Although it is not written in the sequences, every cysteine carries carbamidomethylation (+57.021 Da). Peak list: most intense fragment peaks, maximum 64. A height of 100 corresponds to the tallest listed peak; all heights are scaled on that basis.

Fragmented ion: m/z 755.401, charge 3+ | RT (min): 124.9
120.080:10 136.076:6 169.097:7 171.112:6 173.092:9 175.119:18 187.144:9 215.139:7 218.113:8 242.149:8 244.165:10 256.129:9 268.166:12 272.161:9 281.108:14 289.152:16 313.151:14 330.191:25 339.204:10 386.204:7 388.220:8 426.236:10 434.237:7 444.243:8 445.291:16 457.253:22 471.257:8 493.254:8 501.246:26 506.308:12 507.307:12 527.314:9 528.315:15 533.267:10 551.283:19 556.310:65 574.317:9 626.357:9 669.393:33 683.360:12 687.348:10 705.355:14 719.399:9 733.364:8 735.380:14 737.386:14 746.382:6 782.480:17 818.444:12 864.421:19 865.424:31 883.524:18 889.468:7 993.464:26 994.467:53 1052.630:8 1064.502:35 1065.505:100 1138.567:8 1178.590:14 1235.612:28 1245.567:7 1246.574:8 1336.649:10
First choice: GIPGYLRATTGLAEENDAFLR [highly likely]
Modified residues: none
Share of listed intensity explained: 16%
Cleavages seen: 8 of 20
Source protein: Histidinol-phosphate aminotransferase (hisC, P9WML7)
Explained peaks:
120.080,F immonium
136.076,Y immonium
171.112,b2
175.119,y1
268.166,b3
506.308,y4
735.380,y6
864.421,y7
993.464,y8
1064.502,y9

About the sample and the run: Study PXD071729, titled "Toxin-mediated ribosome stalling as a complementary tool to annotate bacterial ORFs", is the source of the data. Biological source: Mycobacterium tuberculosis H37Rv. Enzymatic digestion was performed using trypsin. Spectrometer: Orbitrap Eclipse.